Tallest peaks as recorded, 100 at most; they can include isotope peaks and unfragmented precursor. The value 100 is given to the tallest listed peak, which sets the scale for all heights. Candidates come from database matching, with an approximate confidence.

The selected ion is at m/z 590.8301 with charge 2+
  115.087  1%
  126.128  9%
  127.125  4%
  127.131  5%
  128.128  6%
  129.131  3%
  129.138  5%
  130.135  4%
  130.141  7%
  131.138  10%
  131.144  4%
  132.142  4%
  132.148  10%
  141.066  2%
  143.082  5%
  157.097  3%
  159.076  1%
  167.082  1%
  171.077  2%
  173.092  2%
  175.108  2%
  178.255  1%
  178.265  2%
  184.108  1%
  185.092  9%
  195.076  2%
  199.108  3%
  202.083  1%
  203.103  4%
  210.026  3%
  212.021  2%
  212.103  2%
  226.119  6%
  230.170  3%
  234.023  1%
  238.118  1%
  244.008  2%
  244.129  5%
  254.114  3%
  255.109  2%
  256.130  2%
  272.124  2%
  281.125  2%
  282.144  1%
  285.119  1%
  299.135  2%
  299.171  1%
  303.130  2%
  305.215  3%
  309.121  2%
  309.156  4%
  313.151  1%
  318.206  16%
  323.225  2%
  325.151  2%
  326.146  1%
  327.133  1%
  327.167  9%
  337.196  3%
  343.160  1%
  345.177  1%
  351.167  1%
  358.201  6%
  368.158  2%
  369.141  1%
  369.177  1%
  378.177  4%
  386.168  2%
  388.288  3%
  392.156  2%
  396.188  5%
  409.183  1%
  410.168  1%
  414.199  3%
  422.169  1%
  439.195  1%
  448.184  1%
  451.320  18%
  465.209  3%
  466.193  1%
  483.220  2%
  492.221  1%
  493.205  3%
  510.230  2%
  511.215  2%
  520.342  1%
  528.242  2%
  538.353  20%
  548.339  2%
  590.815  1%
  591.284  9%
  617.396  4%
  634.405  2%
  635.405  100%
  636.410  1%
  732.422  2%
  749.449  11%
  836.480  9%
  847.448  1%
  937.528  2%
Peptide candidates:
1. AATTSNPSK[TMTpro] (0.99)
PTMs: a TMTpro tag on K9
Chemical formula: C43[13C]7H86N12[15N]2O18
Error: +3.1 ppm
Bonds covered: 7 of 8
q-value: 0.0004
Organism: Mus musculus
Neutral mass: 1179.646 Da
Order taken from the database: none
What each peak is: a2 = 115.087, reporter = 126.128, reporter = 127.125, reporter = 127.131, reporter = 128.128, reporter = 129.131, reporter = 129.138, reporter = 130.135, reporter = 130.141, reporter = 131.138, reporter = 131.144, reporter = 132.142, reporter = 132.148, b2 = 143.082, int. PS-28 = 157.097, int. PS-18 = 167.082, int. AT = 173.092, int. TT-28 = 175.108, int. NP-28 = 184.108, int. PS = 185.092, int. SN = 202.083, int. TT = 203.103, int. NP = 212.103, b3-18 = 226.119, b3 = 244.129, int. SNP-18 = 281.125, int. TSN-18 = 285.119, int. SNP = 299.135, int. TSN = 303.130, intact tag = 305.215, b4-18 = 327.167, b4 = 345.177, int. SNPS = 386.168, b5-18 = 414.199, y1 = 451.320, y2-18 = 520.342, b6-18 = 528.242, y2 = 538.353, y3-18 = 617.396, y3 = 635.405, y3 isotope = 636.410, y4-17 = 732.422, y4 = 749.449, y5 = 836.480, y6 = 937.528

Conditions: The origin of the sample is Mus musculus. Conditions of this sample: material: heart. For digestion, trypsin was used. Spectra were recorded on Orbitrap Fusion Lumos using HCD fragmentation.